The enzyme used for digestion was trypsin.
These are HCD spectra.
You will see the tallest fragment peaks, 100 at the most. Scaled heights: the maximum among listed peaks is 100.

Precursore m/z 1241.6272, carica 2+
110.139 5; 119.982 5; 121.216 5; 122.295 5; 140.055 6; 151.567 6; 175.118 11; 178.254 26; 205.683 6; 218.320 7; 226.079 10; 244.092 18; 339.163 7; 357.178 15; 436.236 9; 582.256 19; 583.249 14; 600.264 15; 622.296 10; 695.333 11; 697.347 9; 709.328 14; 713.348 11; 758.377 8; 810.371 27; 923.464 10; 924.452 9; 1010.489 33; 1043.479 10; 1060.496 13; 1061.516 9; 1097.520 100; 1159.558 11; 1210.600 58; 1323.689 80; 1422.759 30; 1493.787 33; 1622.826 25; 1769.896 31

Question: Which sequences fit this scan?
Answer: ENLNELFEAVLISSLTSGEFNR
Certainty: 99%

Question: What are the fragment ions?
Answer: 175.118 -> y1, 226.079 -> b2-H2O, 244.092 -> b2, 339.163 -> b3-H2O, 357.178 -> b3, 436.236 -> y3, 582.256 -> b5-H2O, 600.264 -> b5, 622.296 -> y5, 695.333 -> b6-H2O, 709.328 -> y6, 713.348 -> b6, 810.371 -> y7, 923.464 -> y8, 1010.489 -> y9, 1043.479 -> b9-NH3, 1060.496 -> b9, 1097.520 -> y10, 1159.558 -> b10, 1210.600 -> y11, 1323.689 -> y12, 1422.759 -> y13, 1493.787 -> y14, 1622.826 -> y15, 1769.896 -> y16